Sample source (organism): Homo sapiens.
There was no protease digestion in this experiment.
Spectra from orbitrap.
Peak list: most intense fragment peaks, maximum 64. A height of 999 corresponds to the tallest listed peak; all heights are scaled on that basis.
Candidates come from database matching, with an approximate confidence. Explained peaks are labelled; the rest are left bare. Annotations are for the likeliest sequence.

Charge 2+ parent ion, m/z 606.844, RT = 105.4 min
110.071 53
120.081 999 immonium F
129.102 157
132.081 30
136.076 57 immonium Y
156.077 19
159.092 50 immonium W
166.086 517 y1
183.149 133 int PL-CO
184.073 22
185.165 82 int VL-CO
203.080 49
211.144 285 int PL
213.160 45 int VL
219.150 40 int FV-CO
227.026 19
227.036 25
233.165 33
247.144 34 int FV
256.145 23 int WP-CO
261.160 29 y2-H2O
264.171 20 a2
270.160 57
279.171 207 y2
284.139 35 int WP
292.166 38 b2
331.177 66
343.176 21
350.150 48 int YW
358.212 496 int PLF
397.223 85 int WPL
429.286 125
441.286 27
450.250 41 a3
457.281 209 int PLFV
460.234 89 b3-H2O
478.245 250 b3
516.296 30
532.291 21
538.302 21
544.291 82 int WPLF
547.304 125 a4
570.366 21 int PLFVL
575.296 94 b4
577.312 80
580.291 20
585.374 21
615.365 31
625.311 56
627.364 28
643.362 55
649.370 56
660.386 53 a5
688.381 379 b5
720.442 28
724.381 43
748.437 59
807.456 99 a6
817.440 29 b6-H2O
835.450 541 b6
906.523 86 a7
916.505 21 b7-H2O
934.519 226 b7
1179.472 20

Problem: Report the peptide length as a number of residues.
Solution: Residue count: 9.

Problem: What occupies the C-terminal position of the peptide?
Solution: Phenylalanine, symbol F.

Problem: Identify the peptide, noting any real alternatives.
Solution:
  KYWPLFVLF - 99%